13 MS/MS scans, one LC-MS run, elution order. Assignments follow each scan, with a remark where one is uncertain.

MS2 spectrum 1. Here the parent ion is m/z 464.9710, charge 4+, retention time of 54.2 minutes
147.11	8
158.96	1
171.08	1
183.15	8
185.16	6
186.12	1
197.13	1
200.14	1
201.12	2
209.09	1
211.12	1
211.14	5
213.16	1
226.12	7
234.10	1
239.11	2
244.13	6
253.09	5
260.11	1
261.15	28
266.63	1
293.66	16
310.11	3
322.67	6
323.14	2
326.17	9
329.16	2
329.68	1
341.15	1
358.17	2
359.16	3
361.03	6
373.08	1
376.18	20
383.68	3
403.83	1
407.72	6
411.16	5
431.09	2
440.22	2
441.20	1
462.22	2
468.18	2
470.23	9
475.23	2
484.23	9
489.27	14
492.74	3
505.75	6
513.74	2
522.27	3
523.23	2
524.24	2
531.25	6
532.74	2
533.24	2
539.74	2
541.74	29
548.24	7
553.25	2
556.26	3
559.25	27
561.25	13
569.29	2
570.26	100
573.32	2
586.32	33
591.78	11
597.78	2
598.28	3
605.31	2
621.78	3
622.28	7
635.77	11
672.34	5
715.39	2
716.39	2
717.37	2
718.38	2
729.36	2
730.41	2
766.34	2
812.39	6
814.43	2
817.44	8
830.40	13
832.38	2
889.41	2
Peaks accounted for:
y1: 147.11
internal PL-CO: 183.15
internal TH-CO: 211.12
internal PL: 211.14
internal TH: 239.11
y2-NH3: 244.13
internal HD: 253.09
y2: 261.15
y5 2+: 293.66
internal HDG: 310.11
internal PLD: 326.17
b3: 329.16
y3-H2O: 358.17
y3-NH3: 359.16
y3: 376.18
internal GTHD: 411.16
b9-H2O 2+: 475.23
b9 2+: 484.23
y4: 489.27
y9 2+: 513.74
a5: 531.25
b10-H2O 2+: 532.74
b10-NH3 2+: 533.24
b10 2+: 541.74
b5: 559.25
b11-H2O 2+: 561.25
y5-NH3: 569.29
b11 2+: 570.26
y5: 586.32
b12 2+: 635.77
b6: 672.34
b7: 729.36
b8-H2O: 812.39
b8: 830.40
y8: 889.41
Best match: GDRTEIGTHDGMPLDNK selected as M+1
Certainty: 99%
Other possibilities: nothing close
PTMs: none
Source protein: NADH dehydrogenase subunit (B9G79_03950, A0A1Z3N5N0)

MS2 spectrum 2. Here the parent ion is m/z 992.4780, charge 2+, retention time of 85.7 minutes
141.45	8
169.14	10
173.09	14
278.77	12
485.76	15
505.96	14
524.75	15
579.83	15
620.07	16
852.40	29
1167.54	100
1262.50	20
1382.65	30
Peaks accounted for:
b2: 173.09
y9-H2O 2+: 524.75
y7: 852.40
y10: 1167.54
Best match: TALSNDTITDVQSNAYNR selected as M+1
Certainty: 60%
Other possibilities: nothing close

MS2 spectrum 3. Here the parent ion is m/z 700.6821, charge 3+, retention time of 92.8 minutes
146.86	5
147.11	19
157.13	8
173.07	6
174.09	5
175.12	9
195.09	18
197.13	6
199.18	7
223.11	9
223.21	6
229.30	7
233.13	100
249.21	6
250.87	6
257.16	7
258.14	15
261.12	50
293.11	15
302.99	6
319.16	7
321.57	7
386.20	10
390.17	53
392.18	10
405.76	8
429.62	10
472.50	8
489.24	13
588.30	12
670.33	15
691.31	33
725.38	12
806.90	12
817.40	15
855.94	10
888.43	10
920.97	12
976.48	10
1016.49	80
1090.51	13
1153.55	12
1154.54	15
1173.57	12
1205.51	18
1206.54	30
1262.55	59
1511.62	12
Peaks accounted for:
y1: 147.11
a2: 233.13
y2-H2O: 257.16
y2-NH3: 258.14
b2: 261.12
internal YE: 293.11
y3-H2O: 386.20
b3: 390.17
b4: 489.24
b5: 588.30
y15 2+: 855.94
y9: 1016.49
y10: 1153.55
Best match: PYEVVVLM(ox)HPDASLEEQK
Certainty: 90%
Other possibilities: nothing close
PTMs: oxidation on M8
Precursor mass error: -0.0 ppm
Source protein: Small ribosomal subunit protein bS6 (rpsF, Q6MRP3)

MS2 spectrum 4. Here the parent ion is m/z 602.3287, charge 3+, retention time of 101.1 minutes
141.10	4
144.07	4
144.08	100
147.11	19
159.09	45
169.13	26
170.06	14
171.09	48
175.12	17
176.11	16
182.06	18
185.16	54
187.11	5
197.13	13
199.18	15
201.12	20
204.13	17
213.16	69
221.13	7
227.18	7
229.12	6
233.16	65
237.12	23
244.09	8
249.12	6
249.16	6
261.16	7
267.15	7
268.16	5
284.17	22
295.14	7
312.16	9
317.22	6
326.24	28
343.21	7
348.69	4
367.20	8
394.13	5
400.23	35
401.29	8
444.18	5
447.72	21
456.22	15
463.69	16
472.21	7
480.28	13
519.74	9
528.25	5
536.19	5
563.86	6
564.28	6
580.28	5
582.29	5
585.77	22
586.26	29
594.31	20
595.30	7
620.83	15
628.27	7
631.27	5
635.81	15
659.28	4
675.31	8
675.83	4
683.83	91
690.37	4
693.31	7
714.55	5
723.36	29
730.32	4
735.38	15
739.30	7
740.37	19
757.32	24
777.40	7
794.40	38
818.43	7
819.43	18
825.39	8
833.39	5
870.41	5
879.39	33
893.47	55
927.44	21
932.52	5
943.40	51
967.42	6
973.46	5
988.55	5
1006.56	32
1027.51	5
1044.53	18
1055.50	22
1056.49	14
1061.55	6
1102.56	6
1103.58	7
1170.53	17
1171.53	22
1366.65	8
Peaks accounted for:
y1: 175.12
a2: 185.16
b2: 213.16
b3: 326.24
y3: 343.21
y4: 400.23
y9-NH3 2+: 519.74
y9 2+: 528.25
y10 2+: 585.77
y5: 594.31
y12-NH3 2+: 675.31
y12 2+: 683.83
y6: 723.36
y13 2+: 740.37
y7: 870.41
y8: 927.44
y9: 1055.50
y10: 1170.53
y10 iso1: 1171.53
y12: 1366.65
Best match: LVILPVDQGFEH(cam)GPAR
Certainty: 90%
Other possibilities: nothing close
PTMs: carbamidomethylation on H12
Precursor mass error: +0.6 ppm
Source protein: fructose-bisphosphate aldolase (B9G79_07520, A0A1Z3N7L0)

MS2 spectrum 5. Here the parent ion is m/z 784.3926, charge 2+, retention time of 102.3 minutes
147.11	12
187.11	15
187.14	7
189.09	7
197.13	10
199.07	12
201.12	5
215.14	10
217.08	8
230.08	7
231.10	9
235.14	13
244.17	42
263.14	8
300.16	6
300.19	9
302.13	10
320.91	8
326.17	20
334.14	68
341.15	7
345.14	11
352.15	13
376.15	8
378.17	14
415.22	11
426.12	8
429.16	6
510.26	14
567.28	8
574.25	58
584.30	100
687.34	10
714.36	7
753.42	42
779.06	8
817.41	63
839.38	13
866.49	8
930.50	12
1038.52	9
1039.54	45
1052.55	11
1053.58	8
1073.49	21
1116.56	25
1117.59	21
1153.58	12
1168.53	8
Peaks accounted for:
y1: 147.11
b2: 189.09
y2: 244.17
internal DAL: 300.16
internal IDP: 326.17
b3-H2O: 334.14
b3: 352.15
internal M(ox)ID: 376.15
internal YVD: 378.17
internal PTM(ox)ID: 574.25
y7-CH4SO: 753.42
y7: 817.41
y8: 930.50
y10: 1116.56
Best match: STYVDALPTM(ox)IDPK selected as M+1
Certainty: 99%
Other possibilities: nothing close
PTMs: oxidation on M10
Source protein: DNA polymerase I (polA, A0A1Z3NB32)

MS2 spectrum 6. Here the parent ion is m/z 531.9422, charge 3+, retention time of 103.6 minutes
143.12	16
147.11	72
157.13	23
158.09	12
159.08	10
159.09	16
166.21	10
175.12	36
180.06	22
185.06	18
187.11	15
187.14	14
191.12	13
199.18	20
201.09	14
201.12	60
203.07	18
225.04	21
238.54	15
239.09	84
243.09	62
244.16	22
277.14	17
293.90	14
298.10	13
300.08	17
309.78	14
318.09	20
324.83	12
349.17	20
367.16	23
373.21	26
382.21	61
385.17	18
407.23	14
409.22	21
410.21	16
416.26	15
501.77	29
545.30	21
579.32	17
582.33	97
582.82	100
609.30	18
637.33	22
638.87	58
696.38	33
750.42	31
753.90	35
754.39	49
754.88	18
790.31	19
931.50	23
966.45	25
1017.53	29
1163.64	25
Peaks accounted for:
y1: 147.11
b2-H2O: 185.06
b2: 203.07
b3-H2O: 300.08
b3: 318.09
y3: 349.17
y10 2+: 582.33
y10 2+ iso1: 582.82
y11 2+: 638.87
y12 2+: 696.38
y13 2+: 753.90
y13 2+ iso1: 754.39
y10: 1163.64
Best match: SN(deam)DITALRPYLSDK
Certainty: 85%
Other possibilities: nothing close
PTMs: deamidation on N2
Precursor mass error: +0.1 ppm
Source protein: Uncharacterized lipoprotein YbjP (ybjP, P75818)

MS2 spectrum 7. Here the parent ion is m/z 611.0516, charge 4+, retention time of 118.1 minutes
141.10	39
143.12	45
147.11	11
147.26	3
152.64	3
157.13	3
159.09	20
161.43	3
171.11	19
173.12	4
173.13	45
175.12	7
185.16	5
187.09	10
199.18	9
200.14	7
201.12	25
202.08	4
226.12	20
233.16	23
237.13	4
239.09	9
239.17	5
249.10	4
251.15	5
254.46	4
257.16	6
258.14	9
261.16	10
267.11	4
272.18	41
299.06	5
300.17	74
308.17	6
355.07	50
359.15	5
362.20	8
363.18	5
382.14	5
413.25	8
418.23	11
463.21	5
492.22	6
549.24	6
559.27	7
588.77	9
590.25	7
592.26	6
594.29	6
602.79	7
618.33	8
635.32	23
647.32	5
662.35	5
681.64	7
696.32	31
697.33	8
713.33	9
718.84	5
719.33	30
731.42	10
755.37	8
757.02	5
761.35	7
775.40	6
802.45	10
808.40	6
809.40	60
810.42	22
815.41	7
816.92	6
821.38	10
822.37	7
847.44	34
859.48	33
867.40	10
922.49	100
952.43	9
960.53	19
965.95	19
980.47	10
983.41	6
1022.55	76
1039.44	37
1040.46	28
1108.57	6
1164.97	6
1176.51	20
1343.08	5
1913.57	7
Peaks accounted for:
a2: 143.12
y1: 147.11
imm W: 159.09
b2: 171.11
y2-H2O: 257.16
y2-NH3: 258.14
y3: 362.20
internal PQH: 363.18
internal HED: 382.14
internal PQHE: 492.22
y10 2+: 588.77
y5: 635.32
y12 2+: 718.84
y18 3+: 719.33
y19 3+: 757.02
b7: 775.40
y7: 821.38
y8: 952.43
y16 2+: 965.95
y9: 1039.44
y10: 1176.51
Best match: GLIPQHEDLFIHSMADWSSQK selected as M+2
Certainty: 99%
Other possibilities: nothing close
PTMs: none
Source protein: Flagellar protein FliL (fliL, Q6MPP4)

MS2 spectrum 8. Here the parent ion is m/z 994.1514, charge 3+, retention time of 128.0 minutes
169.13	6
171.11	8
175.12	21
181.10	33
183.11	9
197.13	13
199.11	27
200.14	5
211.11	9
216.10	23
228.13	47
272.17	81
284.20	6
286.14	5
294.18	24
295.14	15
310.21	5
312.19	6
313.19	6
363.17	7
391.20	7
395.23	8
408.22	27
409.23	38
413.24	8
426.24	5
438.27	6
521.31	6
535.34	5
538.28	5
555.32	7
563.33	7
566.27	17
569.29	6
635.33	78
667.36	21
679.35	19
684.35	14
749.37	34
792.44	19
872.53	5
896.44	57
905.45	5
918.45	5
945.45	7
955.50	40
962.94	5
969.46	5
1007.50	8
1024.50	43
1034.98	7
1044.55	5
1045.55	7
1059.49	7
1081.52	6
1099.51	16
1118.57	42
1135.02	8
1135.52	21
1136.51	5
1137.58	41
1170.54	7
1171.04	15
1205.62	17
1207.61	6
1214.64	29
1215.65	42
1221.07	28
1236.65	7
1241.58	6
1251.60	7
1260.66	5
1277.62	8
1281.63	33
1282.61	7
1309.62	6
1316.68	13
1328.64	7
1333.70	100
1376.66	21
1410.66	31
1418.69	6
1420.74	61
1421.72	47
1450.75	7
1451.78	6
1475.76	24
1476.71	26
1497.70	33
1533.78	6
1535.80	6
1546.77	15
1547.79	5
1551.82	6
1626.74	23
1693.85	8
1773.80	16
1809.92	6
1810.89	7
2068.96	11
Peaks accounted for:
internal PV-CO: 169.13
internal PT-CO: 171.11
y1: 175.12
internal PT-H2O: 181.10
internal PV: 197.13
internal PT: 199.11
a2: 200.14
b2-NH3: 211.11
b2: 228.13
y2: 272.17
internal PTI-H2O: 294.18
internal PVL: 310.21
internal PTI: 312.19
b4-H2O: 408.22
y3: 409.23
internal PTIT: 413.24
b4: 426.24
internal PVLQ: 438.27
b5-H2O: 521.31
internal PTITAA: 555.32
y9 2+: 569.29
y5: 635.33
y11 2+: 667.36
y6: 749.37
y7: 896.44
y16 2+: 969.46
y8: 1024.50
y17 2+: 1034.98
y18 2+: 1099.51
y19 2+: 1135.02
y19 2+ iso1: 1135.52
y9: 1137.58
y20 2+: 1170.54
y20 2+ iso1: 1171.04
y21 2+: 1221.07
y10: 1236.65
y22 2+: 1277.62
y11-NH3: 1316.68
y11: 1333.70
y24 2+: 1376.66
y12: 1420.74
y14: 1693.85
y17: 2068.96
Best match: INPTITAAEMEDC(cam)LSPVLQFNPEHPR selected as M+1
Certainty: 99%
Other possibilities: nothing close
PTMs: carbamidomethylation on C13
Source protein: FHA domain-containing protein (B9G79_15955, A0A1Z3NBW1)

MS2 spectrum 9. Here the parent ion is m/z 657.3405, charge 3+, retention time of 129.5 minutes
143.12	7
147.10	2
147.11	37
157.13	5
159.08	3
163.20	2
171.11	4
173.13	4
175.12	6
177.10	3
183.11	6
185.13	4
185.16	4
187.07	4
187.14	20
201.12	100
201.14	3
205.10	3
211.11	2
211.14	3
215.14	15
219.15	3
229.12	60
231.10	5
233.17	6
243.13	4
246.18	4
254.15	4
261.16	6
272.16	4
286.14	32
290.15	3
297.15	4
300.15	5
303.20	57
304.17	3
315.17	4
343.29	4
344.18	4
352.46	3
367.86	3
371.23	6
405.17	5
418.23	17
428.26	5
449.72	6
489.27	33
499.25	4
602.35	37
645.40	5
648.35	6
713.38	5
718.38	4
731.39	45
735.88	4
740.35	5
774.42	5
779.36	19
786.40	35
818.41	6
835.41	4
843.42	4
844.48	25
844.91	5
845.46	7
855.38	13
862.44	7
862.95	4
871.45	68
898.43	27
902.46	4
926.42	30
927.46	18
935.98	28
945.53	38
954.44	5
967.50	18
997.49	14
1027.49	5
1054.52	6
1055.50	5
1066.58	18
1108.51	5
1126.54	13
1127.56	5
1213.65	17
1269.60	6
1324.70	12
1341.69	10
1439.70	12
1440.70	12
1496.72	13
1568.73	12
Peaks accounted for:
internal GI-CO: 143.12
y1: 147.11
internal IA-CO: 157.13
internal EG-CO: 159.08
internal GI: 171.11
internal IA: 185.13
internal EG: 187.07
internal IT-CO: 187.14
a2: 201.12
b2-H2O: 211.11
internal IT: 215.14
b2: 229.12
internal LE: 243.13
y2: 246.18
internal GIT-H2O: 254.15
internal GIT: 272.16
b3: 286.14
internal EGI: 300.15
y3: 303.20
internal TLE: 344.18
y4: 418.23
y5: 489.27
y6: 602.35
y7-H2O: 713.38
y7: 731.39
y13 2+: 735.88
b7: 779.36
y14 2+: 786.40
y8: 844.48
y16-NH3 2+: 862.95
y16 2+: 871.45
a8: 898.43
b8: 926.42
y17-NH3 2+: 927.46
y17 2+: 935.98
y9: 945.53
b10: 1126.54
Best match: VEGITEQFVTLEIADGVK + a sodium ion in place of a proton (+21.982 Da) (site open)
Certainty: 90%
Other possibilities: nothing close
Source protein: Sec translocon accessory complex subunit YajC (B9G79_08015, A0A1Z3N7U9)

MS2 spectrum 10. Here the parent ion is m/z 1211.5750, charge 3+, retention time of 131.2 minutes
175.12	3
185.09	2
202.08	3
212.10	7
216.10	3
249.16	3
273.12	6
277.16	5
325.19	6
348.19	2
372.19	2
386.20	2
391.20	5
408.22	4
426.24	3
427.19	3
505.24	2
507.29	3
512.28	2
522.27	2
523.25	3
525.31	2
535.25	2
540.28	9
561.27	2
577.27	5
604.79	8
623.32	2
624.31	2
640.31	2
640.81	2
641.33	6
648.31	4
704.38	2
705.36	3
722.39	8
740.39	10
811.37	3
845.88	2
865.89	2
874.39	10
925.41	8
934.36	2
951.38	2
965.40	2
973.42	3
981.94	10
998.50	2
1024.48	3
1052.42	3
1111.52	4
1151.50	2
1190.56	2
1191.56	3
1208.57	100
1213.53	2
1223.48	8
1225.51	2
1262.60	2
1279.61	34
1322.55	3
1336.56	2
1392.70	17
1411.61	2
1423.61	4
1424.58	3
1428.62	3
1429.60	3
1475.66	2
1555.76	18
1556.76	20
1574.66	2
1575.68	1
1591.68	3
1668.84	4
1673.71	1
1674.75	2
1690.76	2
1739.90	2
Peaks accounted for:
y1: 175.12
internal PS: 185.09
internal NS: 202.08
internal NP: 212.10
b2: 216.10
internal IY-CO: 249.16
internal NSA: 273.12
internal IY: 277.16
internal PNL: 325.19
internal AIY: 348.19
internal TVGN: 372.19
internal SNAI: 386.20
y3: 391.20
internal PNLT: 426.24
b4: 427.19
a5: 512.28
b5-H2O: 522.27
b5-NH3: 523.25
internal PNLTV: 525.31
b5: 540.28
internal PSVNY: 561.27
y4: 577.27
y10 2+: 604.79
b6-H2O: 623.32
b6-NH3: 624.31
y11 2+: 640.31
y11 2+ iso1: 640.81
b6: 641.33
y5: 648.31
b7-H2O: 722.39
b7: 740.39
y6: 811.37
y7: 925.41
b10: 998.50
y8: 1024.48
y9: 1111.52
y10-H2O: 1190.56
y10-H2O iso1: 1191.56
y10: 1208.57
y11: 1279.61
y12: 1392.70
b14-NH3: 1411.61
b14: 1428.62
y13: 1555.76
y13 iso1: 1556.76
b15-NH3: 1574.66
b15: 1591.68
y14: 1668.84
b16: 1690.76
Best match: TNPNLTVGNSADDEYVSNAIYLAPSVNYAWSER selected as M+2
Certainty: 99%
Other possibilities: nothing close
PTMs: none
Source protein: Alginate export domain-containing protein (Bd3348, Q6MI29)

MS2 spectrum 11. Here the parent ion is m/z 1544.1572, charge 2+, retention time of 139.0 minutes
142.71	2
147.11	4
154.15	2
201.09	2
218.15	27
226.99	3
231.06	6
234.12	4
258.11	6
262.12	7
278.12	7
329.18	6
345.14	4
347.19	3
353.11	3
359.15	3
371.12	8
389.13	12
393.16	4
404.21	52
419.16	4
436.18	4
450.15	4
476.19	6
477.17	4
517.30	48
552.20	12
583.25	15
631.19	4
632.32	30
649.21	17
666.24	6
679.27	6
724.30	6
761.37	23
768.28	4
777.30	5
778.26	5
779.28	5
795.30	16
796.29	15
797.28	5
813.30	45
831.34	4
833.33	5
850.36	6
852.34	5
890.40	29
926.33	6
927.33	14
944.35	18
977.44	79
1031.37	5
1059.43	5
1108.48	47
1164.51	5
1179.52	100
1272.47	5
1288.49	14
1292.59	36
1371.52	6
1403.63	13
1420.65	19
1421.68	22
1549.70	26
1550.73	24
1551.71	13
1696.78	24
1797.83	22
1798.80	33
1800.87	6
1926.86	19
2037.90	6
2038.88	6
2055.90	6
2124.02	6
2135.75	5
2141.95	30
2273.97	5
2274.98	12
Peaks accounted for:
y1: 147.11
internal EA: 201.09
y2: 218.15
b2: 231.06
internal NF-CO: 234.12
internal QE: 258.11
internal NF: 262.12
internal YN: 278.12
y3-H2O: 329.18
internal SQE: 345.14
y3: 347.19
internal QET: 359.15
b4-H2O: 371.12
b4: 389.13
internal NFM: 393.16
y4: 404.21
internal AMSE: 419.16
internal TGYN: 436.18
internal MSEE: 477.17
y5: 517.30
b5: 552.20
y6: 632.32
b6-NH3: 649.21
b6: 666.24
y7: 761.37
b7-H2O: 795.30
b7: 813.30
y8: 890.40
b8-H2O: 926.33
b8-NH3: 927.33
b8: 944.35
y9: 977.44
b9: 1031.37
y10: 1108.48
y11: 1179.52
b11: 1288.49
y12: 1292.59
b12-H2O: 1371.52
y13-NH3: 1403.63
y13: 1420.65
y14: 1549.70
y15: 1696.78
y16: 1797.83
y17: 1926.86
y18-NH3: 2037.90
y19: 2141.95
Best match: DDTGYNFMSQETFEQIAMSEEDLGEAK selected as M+2
Certainty: 99%
Other possibilities: nothing close
PTMs: none
Source protein: Elongation factor P (efp, Q6MKB4)

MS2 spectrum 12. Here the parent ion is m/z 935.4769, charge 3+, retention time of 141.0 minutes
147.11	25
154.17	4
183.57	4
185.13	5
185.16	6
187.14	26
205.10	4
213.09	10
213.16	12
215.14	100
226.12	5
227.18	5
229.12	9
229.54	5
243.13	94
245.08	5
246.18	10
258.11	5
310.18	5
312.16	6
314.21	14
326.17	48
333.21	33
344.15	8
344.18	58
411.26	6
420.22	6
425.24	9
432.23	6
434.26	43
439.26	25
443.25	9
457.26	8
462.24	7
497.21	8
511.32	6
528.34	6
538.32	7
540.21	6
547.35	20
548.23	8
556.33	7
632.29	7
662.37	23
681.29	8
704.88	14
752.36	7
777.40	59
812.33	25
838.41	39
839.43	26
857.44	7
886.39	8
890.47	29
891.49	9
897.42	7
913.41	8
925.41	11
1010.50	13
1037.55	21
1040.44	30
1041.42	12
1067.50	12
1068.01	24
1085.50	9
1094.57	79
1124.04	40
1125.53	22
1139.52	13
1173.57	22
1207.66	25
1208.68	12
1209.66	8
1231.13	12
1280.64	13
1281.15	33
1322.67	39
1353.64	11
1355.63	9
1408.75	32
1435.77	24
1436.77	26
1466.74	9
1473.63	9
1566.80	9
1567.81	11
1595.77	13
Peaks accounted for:
y1: 147.11
internal LV-CO: 185.16
internal GF: 205.10
internal LV: 213.16
a2: 215.14
internal LD: 229.12
b2: 243.13
internal DE: 245.08
y2: 246.18
internal TLV: 314.21
b3-H2O: 326.17
y3: 333.21
internal IDD: 344.15
b3: 344.18
y4: 434.26
b4-H2O: 439.26
internal ETLV: 443.25
b4: 457.26
internal DHML: 497.21
a5: 528.34
b5-H2O: 538.32
y5: 547.35
b5: 556.33
y6: 662.37
y7: 777.40
y8: 890.47
y9: 1037.55
y19 2+: 1067.50
y19 2+ iso1: 1068.01
y10: 1094.57
y20 2+: 1124.04
y21 2+: 1173.57
y11: 1207.66
y23 2+: 1280.64
y23 2+ iso1: 1281.15
y12: 1322.67
y13: 1435.77
y13 iso1: 1436.77
y14: 1566.80
y14 iso1: 1567.81
b14: 1595.77
Best match: IETLVLDEADHMLDLGFIDDITSVK selected as M+2
Certainty: 99%
Other possibilities: nothing close
PTMs: none
Source protein: ATP-dependent RNA helicase (B9G79_16720, A0A1Z3NC85)

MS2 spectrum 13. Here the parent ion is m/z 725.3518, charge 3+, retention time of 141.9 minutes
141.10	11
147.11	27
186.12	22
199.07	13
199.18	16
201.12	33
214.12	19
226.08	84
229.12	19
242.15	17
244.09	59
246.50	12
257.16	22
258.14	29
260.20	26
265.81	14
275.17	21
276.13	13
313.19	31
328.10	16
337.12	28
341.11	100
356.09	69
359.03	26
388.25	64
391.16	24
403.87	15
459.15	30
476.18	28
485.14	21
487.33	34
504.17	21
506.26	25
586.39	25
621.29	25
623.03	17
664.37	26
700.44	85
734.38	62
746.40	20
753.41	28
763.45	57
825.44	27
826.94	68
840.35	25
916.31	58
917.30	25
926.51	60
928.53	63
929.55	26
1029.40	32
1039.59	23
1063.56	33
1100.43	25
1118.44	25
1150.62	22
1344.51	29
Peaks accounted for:
y1: 147.11
internal NV-CO: 186.12
internal DI-CO: 201.12
internal NV: 214.12
b2-H2O: 226.08
internal DI: 229.12
internal LQ: 242.15
b2: 244.09
y2-H2O: 257.16
y2-NH3: 258.14
y2: 275.17
internal FQ: 276.13
internal LAQ: 313.19
b3-H2O: 341.11
y3: 388.25
y4: 487.33
b4-H2O: 504.17
y5: 586.39
y6: 700.44
y13 2+: 753.41
y14 2+: 826.94
b7-H2O: 916.31
b7-NH3: 917.30
y8: 928.53
b8-H2O: 1029.40
y9-NH3: 1039.59
b9-H2O: 1100.43
b9: 1118.44
b11-NH3: 1344.51
Best match: ENDYFQDLAQDINVVLQK with a sodium ion in place of a proton (+21.982 Da) (unlocalised)
Certainty: 90%
Other possibilities: nothing close
Source protein: HAMP domain-containing protein (B9G79_04280, A0A1Z3N5S8)

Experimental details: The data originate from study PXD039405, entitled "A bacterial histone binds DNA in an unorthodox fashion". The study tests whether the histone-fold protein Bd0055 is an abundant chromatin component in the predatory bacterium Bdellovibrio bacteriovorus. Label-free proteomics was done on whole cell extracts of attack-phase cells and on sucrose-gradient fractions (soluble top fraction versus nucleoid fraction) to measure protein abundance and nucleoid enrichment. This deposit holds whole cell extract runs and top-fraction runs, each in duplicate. Sample details: organism: Bdellovibrio bacteriovorus; material: cells; extract: whole cell extract; method: Q Exactive, HCD, 120 min gradient. Digest: trypsin. Precursors were fragmented using HCD.